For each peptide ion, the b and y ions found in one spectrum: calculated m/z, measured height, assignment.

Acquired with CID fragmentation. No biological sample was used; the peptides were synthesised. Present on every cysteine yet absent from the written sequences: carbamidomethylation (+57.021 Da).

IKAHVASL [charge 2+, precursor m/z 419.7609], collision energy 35
(132.102,13) y1,
(219.134,77) y2,
(225.645,1) b4++,
(242.186,25) b2,
(275.179,2) b5++,
(290.171,19) y3,
(310.698,12) b6++,
(313.223,6) b3,
(354.214,98) b7++,
(363.219,57) y7++,
(389.239,18) y4,
(450.282,34) b4,
(526.298,13) y5,
(549.351,46) b5,
(597.336,100) y6,
(620.388,79) b6,
(707.420,27) b7,
(725.430,36) y7

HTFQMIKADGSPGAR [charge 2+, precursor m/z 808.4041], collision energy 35
(239.114,5) b2,
(303.178,1) y3,
(330.159,2) y7++,
(386.182,1) b3,
(400.230,16) y4,
(443.734,1) b7++,
(486.267,2) y10++,
(487.262,5) y5,
(514.241,9) b4,
(536.766,1) b9++,
(544.284,100) y6,
(551.787,3) y11++,
(608.793,3) b11++,
(615.817,2) y12++,
(645.281,14) b5,
(659.311,34) y7,
(685.830,2) b13++,
(689.351,49) y13++,
(730.348,74) y8,
(739.875,64) y14++,
(758.365,34) b6,
(858.443,57) y9,
(886.460,18) b7,
(957.497,10) b8,
(971.527,33) y10,
(1072.524,69) b9,
(1102.567,31) y11,
(1129.546,4) b10,
(1216.578,10) b11,
(1230.626,18) y12,
(1377.694,28) y13,
(1441.689,2) b14,
(1478.742,7) y14

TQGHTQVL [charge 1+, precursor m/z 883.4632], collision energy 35
(424.194,9) b4,
(525.242,14) b5,
(597.336,7) y5,
(653.300,29) b6,
(654.357,19) y6,
(752.369,100) b7

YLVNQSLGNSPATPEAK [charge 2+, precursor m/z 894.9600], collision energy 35
(277.155,3) b2,
(376.223,3) b3,
(444.245,100) y4,
(490.266,2) b4,
(542.785,2) y11++,
(545.293,17) y5,
(616.330,3) y6,
(618.325,10) b5,
(705.357,6) b6,
(707.352,10) y14++,
(713.383,65) y7,
(756.886,15) y15++,
(800.415,43) y8,
(813.428,1) y16++,
(818.441,16) b7,
(875.462,5) b8,
(914.458,19) y9,
(971.479,85) y10,
(989.505,12) b9,
(1076.537,29) b10,
(1084.563,30) y11,
(1171.595,44) y12,
(1173.590,2) b11,
(1244.627,12) b12,
(1299.654,10) y13,
(1345.675,80) b13,
(1413.697,16) y14,
(1512.765,2) y15,
(1571.770,6) b15,
(1625.849,2) y16,
(1642.807,4) b16

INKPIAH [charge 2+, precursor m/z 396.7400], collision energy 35
(156.077,50) y1,
(227.114,13) y2,
(228.134,30) b2,
(283.687,7) b5++,
(340.198,74) y3,
(356.229,7) b3,
(437.251,100) y4,
(453.282,2) b4,
(565.346,71) y5,
(566.366,23) b5,
(637.403,28) b6,
(679.389,21) y6

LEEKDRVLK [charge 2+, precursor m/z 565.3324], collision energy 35
(243.134,27) b2,
(258.187,3) y4++,
(260.197,8) y2,
(359.265,5) y3,
(372.177,8) b3,
(379.748,11) y6++,
(386.203,3) b6++,
(435.738,74) b7++,
(444.269,100) y7++,
(492.280,35) b8++,
(500.271,35) b4,
(508.790,19) y8++,
(515.366,59) y4,
(615.298,38) b5,
(630.393,34) y5,
(758.488,26) y6,
(771.400,8) b6,
(870.468,28) b7,
(887.531,34) y7,
(983.552,53) b8,
(1016.573,3) y8

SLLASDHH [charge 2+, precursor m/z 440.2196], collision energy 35
(156.077,4) y1,
(201.123,60) b2,
(293.136,10) y2,
(314.207,37) b3,
(340.162,91) y6++,
(362.685,2) b7++,
(385.245,14) b4,
(396.704,7) y7++,
(408.163,8) y3,
(472.277,2) b5,
(495.195,50) y4,
(566.232,98) y5,
(587.304,2) b6,
(679.316,100) y6,
(724.362,6) b7

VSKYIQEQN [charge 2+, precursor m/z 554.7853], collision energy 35
(187.108,5) b2,
(239.637,9) b4++,
(261.119,12) y2,
(315.203,16) b3,
(360.208,2) b6++,
(390.162,28) y3,
(424.729,7) b7++,
(461.735,9) y7++,
(478.266,17) b4,
(488.759,41) b8++,
(505.251,2) y8++,
(518.221,90) y4,
(591.350,100) b5,
(631.305,14) y5,
(719.409,78) b6,
(794.368,45) y6,
(848.451,31) b7,
(922.463,19) y7,
(976.510,50) b8,
(1009.495,7) y8

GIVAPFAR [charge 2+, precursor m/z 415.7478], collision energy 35
(171.113,30) b2,
(175.119,9) y1,
(246.156,14) y2,
(270.181,39) b3,
(281.161,1) y5++,
(330.695,33) y6++,
(341.218,55) b4,
(387.237,15) y7++,
(393.224,6) y3,
(438.271,1) b5,
(490.277,100) y4,
(561.314,68) y5,
(585.340,1) b6,
(656.377,2) b7,
(660.383,88) y6

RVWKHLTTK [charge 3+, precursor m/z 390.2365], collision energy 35
(147.113,6) y1,
(248.160,3) y2,
(256.177,4) b2,
(285.679,7) b4++,
(300.179,100) y5++,
(349.208,12) y3,
(354.209,7) b5++,
(410.751,17) b6++,
(442.256,21) b3,
(457.266,2) y7++,
(461.275,7) b7++,
(462.292,30) y4,
(506.801,1) y8++,
(511.798,28) b8++,
(570.351,52) b4,
(599.351,20) y5

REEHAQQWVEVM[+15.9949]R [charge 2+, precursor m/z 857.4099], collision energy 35
(415.194,62) b3,
(421.223,31) y3,
(533.247,15) b8++,
(550.265,8) y4,
(552.253,8) b4,
(582.781,15) b9++,
(623.290,23) b5,
(647.302,38) b10++,
(696.836,23) b11++,
(751.348,23) b6,
(770.354,23) b12++,
(779.359,15) y12++,
(835.413,31) y6,
(879.407,23) b7,
(1065.486,8) b8,
(1164.554,15) b9,
(1293.597,100) b10,
(1299.626,38) y10,
(1392.666,23) b11,
(1539.701,15) b12

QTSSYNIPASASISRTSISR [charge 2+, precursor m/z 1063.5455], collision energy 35
(462.267,6) y4,
(563.315,31) y5,
(618.339,12) y12++,
(666.865,44) y13++,
(681.284,6) b6,
(723.407,44) y14++,
(780.429,56) y15++,
(794.368,12) b7,
(806.448,12) y7,
(861.960,31) y16++,
(891.421,12) b8,
(905.476,44) y17++,
(919.532,12) y8,
(932.974,12) b18++,
(948.992,69) y18++,
(962.458,12) b9,
(976.490,38) b19++,
(999.516,100) y19++,
(1006.564,31) y9,
(1077.601,12) y10,
(1332.723,56) y13,
(1445.807,6) y14,
(1563.776,6) b15,
(1664.824,6) b16,
(1864.940,12) b18,
(1951.972,25) b19